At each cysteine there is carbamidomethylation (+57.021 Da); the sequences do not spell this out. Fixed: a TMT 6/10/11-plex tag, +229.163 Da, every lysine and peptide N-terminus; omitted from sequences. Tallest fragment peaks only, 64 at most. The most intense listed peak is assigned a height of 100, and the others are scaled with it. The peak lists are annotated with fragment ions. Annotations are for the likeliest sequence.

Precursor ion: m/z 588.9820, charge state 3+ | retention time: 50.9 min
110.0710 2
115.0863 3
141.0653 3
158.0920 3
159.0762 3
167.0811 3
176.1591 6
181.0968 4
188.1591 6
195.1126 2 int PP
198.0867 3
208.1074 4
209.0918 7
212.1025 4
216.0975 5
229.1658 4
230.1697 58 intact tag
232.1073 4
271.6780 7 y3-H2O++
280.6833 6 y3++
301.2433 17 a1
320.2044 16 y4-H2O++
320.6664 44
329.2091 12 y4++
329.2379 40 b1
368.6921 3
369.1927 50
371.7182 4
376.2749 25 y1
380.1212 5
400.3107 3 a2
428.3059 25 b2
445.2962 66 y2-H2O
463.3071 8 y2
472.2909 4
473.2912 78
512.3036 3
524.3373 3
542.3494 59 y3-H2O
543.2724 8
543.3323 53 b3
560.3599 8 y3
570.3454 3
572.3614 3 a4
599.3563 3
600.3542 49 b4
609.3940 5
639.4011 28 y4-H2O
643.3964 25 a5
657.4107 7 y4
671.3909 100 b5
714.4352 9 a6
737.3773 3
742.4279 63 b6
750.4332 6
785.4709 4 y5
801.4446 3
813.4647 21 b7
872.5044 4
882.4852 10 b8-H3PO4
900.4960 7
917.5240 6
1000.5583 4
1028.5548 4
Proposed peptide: VVN[Deamidated]GAAAS[Phospho]QPPSK
P(correct): 75%
Other possibilities: something unlisted (25%)
Observed mass: 1763.924 Da

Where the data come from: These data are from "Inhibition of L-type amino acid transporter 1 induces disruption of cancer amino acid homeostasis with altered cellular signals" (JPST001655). Source species: Homo sapiens. The protease used was trypsin. Analysis was carried out on Q Exactive.